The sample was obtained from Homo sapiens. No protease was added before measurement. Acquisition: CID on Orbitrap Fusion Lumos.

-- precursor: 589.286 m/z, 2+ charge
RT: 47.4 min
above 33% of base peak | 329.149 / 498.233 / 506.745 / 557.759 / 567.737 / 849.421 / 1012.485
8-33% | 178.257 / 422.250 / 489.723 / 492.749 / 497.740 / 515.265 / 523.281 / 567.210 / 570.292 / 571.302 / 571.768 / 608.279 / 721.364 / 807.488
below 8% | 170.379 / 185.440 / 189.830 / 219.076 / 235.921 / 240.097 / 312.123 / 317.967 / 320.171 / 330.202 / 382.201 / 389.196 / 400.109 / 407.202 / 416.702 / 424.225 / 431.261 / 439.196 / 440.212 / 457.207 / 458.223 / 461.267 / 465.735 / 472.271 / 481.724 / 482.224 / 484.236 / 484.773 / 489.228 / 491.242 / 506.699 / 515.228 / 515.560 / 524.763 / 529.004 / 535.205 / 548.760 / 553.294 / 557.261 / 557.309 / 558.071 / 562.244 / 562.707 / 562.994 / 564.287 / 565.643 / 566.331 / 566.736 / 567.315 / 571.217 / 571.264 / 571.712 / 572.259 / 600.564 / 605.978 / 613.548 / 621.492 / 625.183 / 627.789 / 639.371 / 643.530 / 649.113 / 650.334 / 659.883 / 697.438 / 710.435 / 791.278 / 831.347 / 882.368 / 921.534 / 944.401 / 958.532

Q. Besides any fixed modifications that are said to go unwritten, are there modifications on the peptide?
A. No, none to report.

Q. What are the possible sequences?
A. YRSSNLQYF
Match confidence: high

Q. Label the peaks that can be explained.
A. 329.149 [y2+ +YF]; 457.207 [y3+ +Q]; 570.292 [y4+ +L]; 320.171 [b2+ +YR]; 407.202 [b3+ +S]; 608.279 [b5+ +SN]; 721.364 [b6+ +L]; 849.421 [b7+ +Q]; 1012.485 [b8+ +Y]; 506.745 [b8++]; 439.196 [y3-H2O+]; 389.196 [b3-H2O+]; 416.702 [b7-NH3++]; 497.740 [b8-H2O++]; 498.233 [b8-NH3++]